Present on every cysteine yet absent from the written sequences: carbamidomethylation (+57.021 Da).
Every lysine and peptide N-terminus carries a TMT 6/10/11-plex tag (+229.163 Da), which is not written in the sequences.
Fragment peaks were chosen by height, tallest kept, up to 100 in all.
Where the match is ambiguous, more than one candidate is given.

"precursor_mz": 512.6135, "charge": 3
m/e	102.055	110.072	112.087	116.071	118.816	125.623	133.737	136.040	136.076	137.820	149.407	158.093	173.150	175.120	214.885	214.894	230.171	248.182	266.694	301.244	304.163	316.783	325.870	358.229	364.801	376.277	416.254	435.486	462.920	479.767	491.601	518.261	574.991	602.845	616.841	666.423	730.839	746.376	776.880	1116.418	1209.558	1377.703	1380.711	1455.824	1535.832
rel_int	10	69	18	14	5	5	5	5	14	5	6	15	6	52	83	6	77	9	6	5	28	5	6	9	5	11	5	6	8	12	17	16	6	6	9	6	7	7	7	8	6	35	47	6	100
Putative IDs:
- QCVEKEER, 0.99
Monoisotopic mass: 1534.8179 Da
Mass error: +0.5 ppm
Matched intensity: 43%
Cleavages seen: 5 of 7
Source protein: Structural maintenance of chromosomes protein 6 (SMC6, Q96SB8)
Residues: 250-257
Measured neutral mass: 1534.819 Da
Labelled peaks: y1 (175.120), y2 (304.163), b1 (358.229), b2 (518.261), b4 (746.376), b6^2 (616.841), y1-NH3 (158.093), precursor (1535.832), immonium E (102.055), immonium R-NH3 (112.087), cleaved tag (230.171)

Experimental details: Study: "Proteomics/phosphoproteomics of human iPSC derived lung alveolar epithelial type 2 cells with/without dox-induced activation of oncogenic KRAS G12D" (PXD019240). Species: Homo sapiens. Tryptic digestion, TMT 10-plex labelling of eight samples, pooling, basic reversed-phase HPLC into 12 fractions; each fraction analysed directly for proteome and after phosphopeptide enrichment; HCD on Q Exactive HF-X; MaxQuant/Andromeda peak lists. Sample details: strain: iPSC line with NKX2-1 GFP and SFTPC tdTomato reporters; material: iPSC-derived alveolar epithelial type 2 cells; genotype: doxycycline-inducible KRAS G12D in AAVS1; extract: whole proteome; tmt mix: doxycycline vs vehicle. The protease used was trypsin. For these measurements the instrument was Q Exactive HF-X. Fragment peaks have been charge-reduced to 1+ wherever their charge could be determined.